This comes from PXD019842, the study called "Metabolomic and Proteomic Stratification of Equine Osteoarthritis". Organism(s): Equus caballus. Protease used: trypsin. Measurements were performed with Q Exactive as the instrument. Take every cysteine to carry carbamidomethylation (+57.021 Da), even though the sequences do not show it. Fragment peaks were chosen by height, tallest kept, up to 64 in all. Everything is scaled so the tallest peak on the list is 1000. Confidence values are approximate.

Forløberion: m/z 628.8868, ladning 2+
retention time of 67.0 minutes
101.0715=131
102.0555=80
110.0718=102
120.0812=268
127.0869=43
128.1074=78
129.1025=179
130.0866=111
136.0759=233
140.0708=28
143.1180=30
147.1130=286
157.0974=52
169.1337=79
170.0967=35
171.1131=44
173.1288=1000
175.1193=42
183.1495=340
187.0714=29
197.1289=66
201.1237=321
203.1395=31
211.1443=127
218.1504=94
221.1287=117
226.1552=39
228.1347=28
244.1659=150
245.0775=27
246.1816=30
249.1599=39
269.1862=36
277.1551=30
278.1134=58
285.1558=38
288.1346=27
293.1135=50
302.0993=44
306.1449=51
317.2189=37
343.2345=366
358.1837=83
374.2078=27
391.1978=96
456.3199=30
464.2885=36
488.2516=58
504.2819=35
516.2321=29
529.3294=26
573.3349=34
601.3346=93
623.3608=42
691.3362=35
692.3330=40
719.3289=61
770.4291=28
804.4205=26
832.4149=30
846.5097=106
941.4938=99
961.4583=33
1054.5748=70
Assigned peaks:
y1	147.11
y2	246.18
y3	343.23
y4	456.32
y7	846.51
b2	201.12
y1-H2O	129.10
y1-NH3	130.09
a2	173.13
internal PV-CO	169.13
internal PI-CO	183.15
internal PV	197.13
internal PI	211.14
internal NL	228.13
internal IY-CO	249.16
internal IY	277.16
internal YN	278.11
internal PIY	374.21
internal IYN	391.20
internal PIYN	488.25
internal IYNL	504.28
internal PIYNL	601.33
Y immonium	136.08
Candidate peptides:
1) LSPIYNLIPVK (99%)
Modified residues: none | Molecular formula: C61H101N13O15 | Monoisotopic mass: 1255.7540 Da | Error: +4.0 ppm | Intensity explained: 61% | Organism: Equus caballus | Precursor neutral mass: 1255.759 Da | Order taken from the database: L1-S2, P3-I4, Y5-L7